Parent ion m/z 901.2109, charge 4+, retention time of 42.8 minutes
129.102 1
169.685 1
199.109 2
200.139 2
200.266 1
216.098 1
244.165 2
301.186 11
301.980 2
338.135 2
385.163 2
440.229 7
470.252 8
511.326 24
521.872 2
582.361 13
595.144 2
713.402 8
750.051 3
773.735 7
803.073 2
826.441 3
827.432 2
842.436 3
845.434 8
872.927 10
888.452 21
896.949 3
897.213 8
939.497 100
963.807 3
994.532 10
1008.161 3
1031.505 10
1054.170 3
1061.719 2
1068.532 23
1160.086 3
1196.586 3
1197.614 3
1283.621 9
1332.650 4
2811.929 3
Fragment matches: 939.497 y_9, 511.326 y_5, 1068.532 y_10, 888.452 b_24^3, 582.361 y_6, 301.186 y_3, 1283.621 y_12, 845.434 b_23^3, 470.252 y_9^2, 713.402 y_7, 773.735 b_21^3, 440.229 b_8^2, 842.436 y_8, 896.949 parent-NH3^4, 963.807 b_26^3, 1196.586 y_11, 1160.086 b_21^2, 750.051 b_20^3, 244.165 y_2, 216.098 int SQ, 129.102 y_1-H2O
Ranked matches:
- RAATAHRDQNRNVTLTLAEEASQEPEMAPLGPK (confidence 0.90)
Elemental formula: C150H249N49O52S; Matched intensity: 77%; Bonds covered: 12 of 32; Source protein: Amyloid beta precursor protein binding family B member 1 (APBB1, O00213); Species: Homo sapiens; Observed mass: 3600.814 Da

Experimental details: Species of origin: Homo sapiens. For digestion, trypsin was used. The experiment used HCD for fragmentation.